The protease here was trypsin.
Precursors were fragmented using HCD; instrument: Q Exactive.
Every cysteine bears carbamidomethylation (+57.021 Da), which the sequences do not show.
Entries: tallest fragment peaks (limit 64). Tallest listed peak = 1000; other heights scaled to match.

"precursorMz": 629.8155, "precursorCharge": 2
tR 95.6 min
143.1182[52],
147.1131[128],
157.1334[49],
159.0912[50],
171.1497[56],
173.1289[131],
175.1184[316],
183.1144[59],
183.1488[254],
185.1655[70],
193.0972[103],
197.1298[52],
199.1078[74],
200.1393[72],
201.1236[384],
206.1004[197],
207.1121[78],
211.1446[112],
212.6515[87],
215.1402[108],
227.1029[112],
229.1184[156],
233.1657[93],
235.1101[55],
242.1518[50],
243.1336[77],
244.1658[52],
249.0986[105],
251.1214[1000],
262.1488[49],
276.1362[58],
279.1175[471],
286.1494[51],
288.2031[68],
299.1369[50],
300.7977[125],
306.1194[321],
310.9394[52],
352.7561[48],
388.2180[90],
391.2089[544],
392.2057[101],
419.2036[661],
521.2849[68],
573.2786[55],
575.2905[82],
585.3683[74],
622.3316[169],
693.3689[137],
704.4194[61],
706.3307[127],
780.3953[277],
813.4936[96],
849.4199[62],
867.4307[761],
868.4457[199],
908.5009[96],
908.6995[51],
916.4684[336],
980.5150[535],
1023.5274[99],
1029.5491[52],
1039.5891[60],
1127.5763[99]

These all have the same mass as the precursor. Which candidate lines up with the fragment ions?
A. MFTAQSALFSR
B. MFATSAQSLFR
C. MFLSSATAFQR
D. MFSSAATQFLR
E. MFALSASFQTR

C, MFLSSATAFQR. Matched b and y ions per candidate: 5 for A, 4 for B, 10 for C, 5 for D and 4 for E.

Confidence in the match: 99%
Peak labels: {"y1": 175.1184, "a2": 251.1214, "b2": 279.1175, "y2-NH3": 286.1494, "b3": 392.2057, "y4": 521.2849, "y5": 622.3316, "y6": 693.3689, "y7": 780.3953, "y8-H2O": 849.4199, "y8": 867.4307, "y9": 980.5150, "y10": 1127.5763}